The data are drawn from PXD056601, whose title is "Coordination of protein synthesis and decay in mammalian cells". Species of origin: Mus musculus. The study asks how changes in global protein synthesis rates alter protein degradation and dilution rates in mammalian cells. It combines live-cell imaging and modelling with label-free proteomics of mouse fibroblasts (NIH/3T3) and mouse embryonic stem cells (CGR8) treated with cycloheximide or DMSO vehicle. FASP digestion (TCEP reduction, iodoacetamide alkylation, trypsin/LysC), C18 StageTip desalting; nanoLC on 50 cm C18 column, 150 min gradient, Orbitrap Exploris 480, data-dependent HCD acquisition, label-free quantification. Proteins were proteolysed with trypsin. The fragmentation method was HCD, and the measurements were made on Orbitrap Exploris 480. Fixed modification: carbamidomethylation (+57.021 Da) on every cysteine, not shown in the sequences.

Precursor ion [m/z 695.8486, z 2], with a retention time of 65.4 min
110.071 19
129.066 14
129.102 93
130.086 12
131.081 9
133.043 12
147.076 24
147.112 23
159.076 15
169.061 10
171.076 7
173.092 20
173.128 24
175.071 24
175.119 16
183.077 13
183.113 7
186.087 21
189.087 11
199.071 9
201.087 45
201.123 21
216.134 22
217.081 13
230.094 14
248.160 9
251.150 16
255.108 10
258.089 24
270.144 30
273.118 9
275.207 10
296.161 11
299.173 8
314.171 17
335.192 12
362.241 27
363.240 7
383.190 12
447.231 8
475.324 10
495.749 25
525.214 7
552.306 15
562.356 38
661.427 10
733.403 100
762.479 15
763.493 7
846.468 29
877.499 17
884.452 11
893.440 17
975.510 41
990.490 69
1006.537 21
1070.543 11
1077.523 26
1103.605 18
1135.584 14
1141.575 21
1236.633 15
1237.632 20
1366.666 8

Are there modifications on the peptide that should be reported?
No, none.

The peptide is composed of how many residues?
13 residues long.

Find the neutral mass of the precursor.
Result 1389.683 Da; calc: (m/z − 1.00728) × 2.

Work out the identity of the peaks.
mz,ion
147.112,y1
248.160,y2
335.192,y3
733.403,y7
893.440,y8
990.490,y9
495.749,y9²⁺
1077.523,y10
201.087,b2
314.171,b3
129.102,y1-H2O
130.086,y1-NH3
183.077,b2-H2O
296.161,b3-H2O
383.190,b4-H2O
173.092,a2
133.043,Imm-C(cam)

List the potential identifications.
EALSPCPSTISTK
Probability: 99%
Other contenders: none found

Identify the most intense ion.
Ion y7 is the peak at m/z 733.403: the last 7 residues (PSTISTK), charge 1+.